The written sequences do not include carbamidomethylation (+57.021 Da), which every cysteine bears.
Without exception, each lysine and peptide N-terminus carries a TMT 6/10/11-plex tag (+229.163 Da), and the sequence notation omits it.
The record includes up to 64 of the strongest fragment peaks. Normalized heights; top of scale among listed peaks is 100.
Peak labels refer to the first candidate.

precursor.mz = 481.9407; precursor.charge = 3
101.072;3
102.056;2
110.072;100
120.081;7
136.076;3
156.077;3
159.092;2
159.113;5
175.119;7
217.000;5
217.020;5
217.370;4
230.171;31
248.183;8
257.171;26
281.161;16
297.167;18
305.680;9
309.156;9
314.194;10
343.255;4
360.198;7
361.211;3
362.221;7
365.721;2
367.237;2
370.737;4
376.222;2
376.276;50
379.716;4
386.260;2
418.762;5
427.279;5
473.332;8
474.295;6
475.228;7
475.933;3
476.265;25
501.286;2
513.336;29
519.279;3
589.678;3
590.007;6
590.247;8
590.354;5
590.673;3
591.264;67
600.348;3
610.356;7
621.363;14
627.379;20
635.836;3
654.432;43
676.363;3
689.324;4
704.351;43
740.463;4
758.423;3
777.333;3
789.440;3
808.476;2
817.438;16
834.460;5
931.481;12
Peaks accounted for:
m/z 110.072: H immonium
m/z 230.171: whole tag
m/z 257.171: y2(2+)
m/z 305.680: y3-NH3(2+)
m/z 314.194: y3(2+)
m/z 361.211: b1
m/z 362.221: y4-NH3(2+)
m/z 370.737: y4(2+)
m/z 376.276: y1
m/z 418.762: y5-NH3(2+)
m/z 427.279: y5(2+)
m/z 475.933: prec-H2O(3+)
m/z 476.265: prec-NH3(3+)
m/z 513.336: y2
m/z 591.264: b3
m/z 610.356: y3-NH3
m/z 627.379: y3
m/z 704.351: b4
m/z 740.463: y4
m/z 789.440: a5
m/z 817.438: b5
m/z 931.481: b6
Assignment: MN[Deamidated]DILNHK 95%
Calculated mass: 1442.7957 Da | Mass error: +3.1 ppm | Backbone bonds with an ion: 6 of 7 | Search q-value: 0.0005 | Protein match: Bleomycin hydrolase (Blmh, P70645) | Position in protein: 177-184 | Species: Rattus norvegicus | Precursor neutral mass: 1442.800 Da | Stretches of unproven order: N2-D3

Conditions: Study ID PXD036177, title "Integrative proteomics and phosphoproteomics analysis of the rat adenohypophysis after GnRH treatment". The sample was prepared from Rattus norvegicus. Conditions of this sample: material: adenohypophysis; multiplexed conditions: negative control and GnRH (gonadorelin) treated. Digested with trypsin. Peptides were fragmented with HCD and the spectra were recorded on Q Exactive HF.